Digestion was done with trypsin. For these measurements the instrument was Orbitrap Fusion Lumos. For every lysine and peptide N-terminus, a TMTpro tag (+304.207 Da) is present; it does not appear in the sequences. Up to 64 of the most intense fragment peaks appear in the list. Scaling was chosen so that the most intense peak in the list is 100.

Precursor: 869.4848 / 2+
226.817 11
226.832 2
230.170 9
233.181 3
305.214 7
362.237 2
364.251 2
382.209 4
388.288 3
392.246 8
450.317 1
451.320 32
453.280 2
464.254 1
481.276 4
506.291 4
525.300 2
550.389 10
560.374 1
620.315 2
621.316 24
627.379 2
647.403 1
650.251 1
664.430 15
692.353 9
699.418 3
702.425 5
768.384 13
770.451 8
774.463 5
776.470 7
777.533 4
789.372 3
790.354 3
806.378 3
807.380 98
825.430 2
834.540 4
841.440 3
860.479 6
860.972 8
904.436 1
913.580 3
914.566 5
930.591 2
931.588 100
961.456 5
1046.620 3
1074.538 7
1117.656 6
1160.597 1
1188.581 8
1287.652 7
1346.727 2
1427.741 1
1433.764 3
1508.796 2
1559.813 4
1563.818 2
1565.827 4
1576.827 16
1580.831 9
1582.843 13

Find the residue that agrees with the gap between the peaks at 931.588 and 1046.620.
Gap 115.032: aspartate (D), residue mass 115.027.

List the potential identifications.
SNDADPGLNVK
Estimated confidence: 99%

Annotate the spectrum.
305.214 (whole tag); 364.251 (a1); 382.209 (int(PGLN)); 392.246 (b1); 451.320 (y1); 481.276 (int(PGLNV)); 506.291 (b2); 550.389 (y2); 621.316 (b3); 647.403 (y3-NH3); 664.430 (y3); 692.353 (b4); 789.372 (b5-H2O); 790.354 (b5-NH3); 807.380 (b5); 834.540 (y5); 860.479 (p-H2O^2); 860.972 (p-NH3^2); 904.436 (b6); 914.566 (y6-NH3); 931.588 (y6); 961.456 (b7); 1046.620 (y7); 1074.538 (b8); 1117.656 (y8); 1188.581 (b9); 1287.652 (b10); 1346.727 (y10)

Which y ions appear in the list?
y1, y2, y3, y5, y6, y7, y8 and y10.

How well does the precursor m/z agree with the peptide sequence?
Calculated m/z: 869.4850; error: -0.2 ppm.